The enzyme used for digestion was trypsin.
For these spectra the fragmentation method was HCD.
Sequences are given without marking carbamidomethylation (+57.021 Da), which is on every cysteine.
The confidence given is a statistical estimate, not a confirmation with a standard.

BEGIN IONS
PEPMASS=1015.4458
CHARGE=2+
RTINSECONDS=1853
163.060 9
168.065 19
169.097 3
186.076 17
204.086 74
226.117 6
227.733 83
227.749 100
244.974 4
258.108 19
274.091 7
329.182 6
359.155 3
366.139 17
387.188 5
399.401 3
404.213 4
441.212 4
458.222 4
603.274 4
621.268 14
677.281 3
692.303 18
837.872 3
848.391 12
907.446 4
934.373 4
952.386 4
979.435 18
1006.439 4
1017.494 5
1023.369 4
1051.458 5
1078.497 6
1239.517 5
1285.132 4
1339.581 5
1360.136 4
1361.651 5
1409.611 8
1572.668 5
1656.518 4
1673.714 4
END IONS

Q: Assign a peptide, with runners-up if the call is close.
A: AADVTYDSEVMGVAGCQEK [99%]

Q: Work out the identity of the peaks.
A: 258.11 (b3), 979.44 (y9), 692.30 (y6), 621.27 (y5), 848.39 (y8), 1409.61 (b14), 1078.50 (y10), 1051.46 (b10), 1572.67 (y14), 1239.52 (b12), 387.19 (y3-NH3), 1673.71 (y15), 603.27 (b6-H2O), 404.21 (y3), 934.37 (b9-H2O), 1006.44 (precursor-H2O(2+)), 458.22 (b5), 952.39 (b9)

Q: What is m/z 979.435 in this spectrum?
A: What appears at m/z 979.435 is y9, namely the last 9 residues (MGVAGCQEK), charge 1+.

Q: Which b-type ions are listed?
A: b3, b5, b9, b10, b12 and b14.

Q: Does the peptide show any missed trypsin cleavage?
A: No, none.

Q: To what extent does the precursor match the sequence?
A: The calculated value is m/z 1015.4457, and the resulting error is +0.1 ppm.